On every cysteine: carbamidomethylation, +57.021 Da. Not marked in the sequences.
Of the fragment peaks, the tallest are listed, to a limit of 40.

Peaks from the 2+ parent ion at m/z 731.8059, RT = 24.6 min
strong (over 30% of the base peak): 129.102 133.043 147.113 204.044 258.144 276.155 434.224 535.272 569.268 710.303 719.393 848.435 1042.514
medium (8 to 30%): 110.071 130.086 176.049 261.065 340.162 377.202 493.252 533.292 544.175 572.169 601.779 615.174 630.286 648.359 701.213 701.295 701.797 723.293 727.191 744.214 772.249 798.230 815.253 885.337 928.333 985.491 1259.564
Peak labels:
- y(1) +K, 147.113
- y(2) +E, 276.155
- y(3) +T, 377.202
- y(4) +G, 434.224
- y(5) +T, 535.272
- y(6) +L, 648.359
- y(7) +A, 719.393
- y(8) +E, 848.435
- y(9) +H, 985.491
- y(9)++, 493.252
- y(10) +G, 1042.514
- y(11)++ +C, 601.779
- y(12) +G, 1259.564
- y(12)++, 630.286
- b(1) +(carb)-C, 204.044
- b(2) +G, 261.065
- b(5) +CGH, 615.174
- b(6) +E, 744.214
- b(7) +A, 815.253
- b(8) +L, 928.333
- y(1)-H2O, 129.102
- y(1)-NH3, 130.086
- y(2)-H2O, 258.144
- a(1), 176.049
- parent-NH3++, 723.293
- immonium H, 110.071
- immonium C(cam), 133.043
Best hit: (carb)-CGCGHEALTGTEK - secure
Theoretical neutral mass: 1461.5977 Da | Matched intensity: 69% | Bond coverage: 12 of 12 | From protein: Myelin proteolipid protein (PLP1, P60201)

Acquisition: The sample was prepared from Homo sapiens. The sample: clinical group: histologically normal; time: adult; material: spinal cord; extract: basic reversed-phase peptide fractionation; method: basic reversed-phase fractionation, LTQ Orbitrap Elite; fraction: 16. Fragmentation type: HCD.